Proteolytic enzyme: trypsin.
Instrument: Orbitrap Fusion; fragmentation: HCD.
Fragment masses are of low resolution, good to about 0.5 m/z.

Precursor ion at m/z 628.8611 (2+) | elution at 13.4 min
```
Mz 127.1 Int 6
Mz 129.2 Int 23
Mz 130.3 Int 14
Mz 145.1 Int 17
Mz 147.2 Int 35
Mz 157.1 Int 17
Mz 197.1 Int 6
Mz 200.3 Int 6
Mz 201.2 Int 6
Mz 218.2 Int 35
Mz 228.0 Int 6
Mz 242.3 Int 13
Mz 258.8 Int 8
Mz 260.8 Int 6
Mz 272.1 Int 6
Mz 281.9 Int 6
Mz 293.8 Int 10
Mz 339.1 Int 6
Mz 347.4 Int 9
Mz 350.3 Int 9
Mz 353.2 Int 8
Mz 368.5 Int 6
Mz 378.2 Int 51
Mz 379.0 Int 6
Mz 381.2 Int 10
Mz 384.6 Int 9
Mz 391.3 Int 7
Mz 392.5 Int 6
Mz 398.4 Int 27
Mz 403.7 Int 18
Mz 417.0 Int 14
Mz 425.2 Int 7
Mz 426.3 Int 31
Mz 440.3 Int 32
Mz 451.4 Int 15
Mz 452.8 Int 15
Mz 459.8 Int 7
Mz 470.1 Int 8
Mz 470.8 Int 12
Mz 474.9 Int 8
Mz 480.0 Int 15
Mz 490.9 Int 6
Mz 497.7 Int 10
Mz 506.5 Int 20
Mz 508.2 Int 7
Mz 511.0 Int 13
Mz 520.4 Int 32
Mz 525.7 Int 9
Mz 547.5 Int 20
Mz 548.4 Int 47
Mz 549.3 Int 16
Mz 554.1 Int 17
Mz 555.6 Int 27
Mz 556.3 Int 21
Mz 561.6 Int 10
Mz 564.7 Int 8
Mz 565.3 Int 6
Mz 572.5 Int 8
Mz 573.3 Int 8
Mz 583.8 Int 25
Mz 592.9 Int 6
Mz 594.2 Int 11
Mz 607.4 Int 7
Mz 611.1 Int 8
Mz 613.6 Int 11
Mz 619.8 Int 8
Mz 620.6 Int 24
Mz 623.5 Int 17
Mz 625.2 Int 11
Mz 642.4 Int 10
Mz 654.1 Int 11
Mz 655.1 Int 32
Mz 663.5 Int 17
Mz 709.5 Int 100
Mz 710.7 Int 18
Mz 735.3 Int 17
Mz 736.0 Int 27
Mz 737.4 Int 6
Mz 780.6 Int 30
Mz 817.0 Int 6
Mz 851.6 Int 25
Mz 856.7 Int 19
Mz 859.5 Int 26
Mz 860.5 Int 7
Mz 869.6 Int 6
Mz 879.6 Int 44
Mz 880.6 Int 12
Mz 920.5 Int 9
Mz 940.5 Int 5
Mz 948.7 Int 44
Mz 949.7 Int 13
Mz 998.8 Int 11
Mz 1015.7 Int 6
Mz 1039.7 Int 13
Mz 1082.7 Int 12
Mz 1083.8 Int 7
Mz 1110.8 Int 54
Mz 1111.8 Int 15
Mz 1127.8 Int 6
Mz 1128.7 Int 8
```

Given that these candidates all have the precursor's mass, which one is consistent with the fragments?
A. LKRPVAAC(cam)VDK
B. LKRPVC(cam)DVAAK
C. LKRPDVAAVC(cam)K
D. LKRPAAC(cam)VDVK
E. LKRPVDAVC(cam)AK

The peptide is LKRPVDAVC(cam)AK (E). Matching the b and y ions to the spectrum gives 13 for A, 16 for B, 14 for C, 12 for D and 20 for E.

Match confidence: 99%
Peak identities: 129.2 -> y1-H2O | 147.2 -> y1 | 200.3 -> y2-H2O | 201.2 -> y2-NH3 | 218.2 -> y2 | 242.3 -> b2 | 378.2 -> y3 | 379.0 -> y3 iso1 | 398.4 -> b3 | 440.3 -> b8^2 | 520.4 -> b9^2 | 548.4 -> y5 | 549.3 -> y5 iso1 | 572.5 -> y10^2 | 663.5 -> y6 | 709.5 -> b6 | 710.7 -> b6 iso1 | 780.6 -> b7 | 851.6 -> a8 | 859.5 -> y8 | 860.5 -> y8 iso1 | 879.6 -> b8 | 880.6 -> b8 iso1 | 1015.7 -> y9 | 1039.7 -> b9 | 1082.7 -> a10 | 1110.8 -> b10 | 1111.8 -> b10 iso1